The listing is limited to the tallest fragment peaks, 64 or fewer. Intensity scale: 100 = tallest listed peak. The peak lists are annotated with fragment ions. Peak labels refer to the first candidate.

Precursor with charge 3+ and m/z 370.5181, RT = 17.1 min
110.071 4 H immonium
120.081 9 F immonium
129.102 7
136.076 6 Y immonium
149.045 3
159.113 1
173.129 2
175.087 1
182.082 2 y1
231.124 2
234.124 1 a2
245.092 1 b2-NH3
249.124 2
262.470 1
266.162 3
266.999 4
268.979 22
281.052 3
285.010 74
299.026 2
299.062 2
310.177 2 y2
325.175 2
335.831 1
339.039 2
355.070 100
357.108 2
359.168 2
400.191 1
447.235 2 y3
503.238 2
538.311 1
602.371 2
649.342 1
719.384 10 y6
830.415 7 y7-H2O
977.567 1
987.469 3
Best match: NFESGKHKY
Est. probability: 99%
Modifications: none; Monoisotopic mass: 1108.5302 Da; Mass error: +2.1 ppm; Explained intensity: 15%; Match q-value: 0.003; Taxon: Homo sapiens; Order taken from the database: N1-E3, S4-K6

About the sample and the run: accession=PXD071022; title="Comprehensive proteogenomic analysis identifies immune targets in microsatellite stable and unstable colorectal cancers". The sample derives from Homo sapiens. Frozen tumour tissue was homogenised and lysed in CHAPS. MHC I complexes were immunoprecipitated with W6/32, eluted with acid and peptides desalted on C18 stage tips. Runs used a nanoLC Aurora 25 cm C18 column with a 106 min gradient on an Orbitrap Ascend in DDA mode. The sample: material: primary tumor tissue (colon); clinical group: gastrointestinal stromal tumor; extract: HLA class I peptides (W6/32 immunoprecipitation). Keep in mind that nobody digested this sample with a protease before measuring it. The experiment used Orbitrap Ascend as its mass spectrometer.